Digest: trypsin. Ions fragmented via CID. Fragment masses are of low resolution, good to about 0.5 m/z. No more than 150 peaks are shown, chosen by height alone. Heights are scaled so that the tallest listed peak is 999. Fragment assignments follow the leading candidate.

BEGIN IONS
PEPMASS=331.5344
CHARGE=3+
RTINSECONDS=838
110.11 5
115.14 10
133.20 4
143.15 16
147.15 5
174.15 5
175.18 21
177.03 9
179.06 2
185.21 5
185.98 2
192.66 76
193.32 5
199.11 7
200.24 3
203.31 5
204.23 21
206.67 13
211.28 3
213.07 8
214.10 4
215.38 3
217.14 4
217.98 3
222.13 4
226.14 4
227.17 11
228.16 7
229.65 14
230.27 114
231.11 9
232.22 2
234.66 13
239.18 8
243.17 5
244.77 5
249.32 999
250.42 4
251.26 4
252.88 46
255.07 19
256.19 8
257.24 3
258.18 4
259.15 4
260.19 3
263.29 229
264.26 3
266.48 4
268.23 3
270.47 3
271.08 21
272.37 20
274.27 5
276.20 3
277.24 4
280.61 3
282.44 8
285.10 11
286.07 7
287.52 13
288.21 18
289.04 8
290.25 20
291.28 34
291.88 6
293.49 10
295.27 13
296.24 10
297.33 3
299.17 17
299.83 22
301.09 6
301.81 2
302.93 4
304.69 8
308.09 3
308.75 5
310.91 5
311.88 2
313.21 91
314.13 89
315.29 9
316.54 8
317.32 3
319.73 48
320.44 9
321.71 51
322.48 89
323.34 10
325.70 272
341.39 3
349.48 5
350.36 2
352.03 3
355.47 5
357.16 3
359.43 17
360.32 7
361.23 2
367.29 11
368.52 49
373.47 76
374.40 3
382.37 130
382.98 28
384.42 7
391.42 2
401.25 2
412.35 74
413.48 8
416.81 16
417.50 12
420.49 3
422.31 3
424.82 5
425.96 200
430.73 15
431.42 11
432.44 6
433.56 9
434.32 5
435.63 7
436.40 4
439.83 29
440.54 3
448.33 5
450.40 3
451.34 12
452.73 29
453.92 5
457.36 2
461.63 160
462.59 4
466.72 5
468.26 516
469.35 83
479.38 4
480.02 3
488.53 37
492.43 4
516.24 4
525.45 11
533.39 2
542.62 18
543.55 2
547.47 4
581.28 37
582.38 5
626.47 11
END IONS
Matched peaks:
y(4) 468.26
y(5) 581.28
y(5)^2+ 291.28
b(4) 412.35
b(5)^2+ 263.29
parent-H2O^3+ 325.70
b(4) iso1 413.48
y(4) iso1 469.35
y(5) iso1 582.38
Likeliest peptide: LAARLTGYK 75%
Precursor neutral mass: 991.581 Da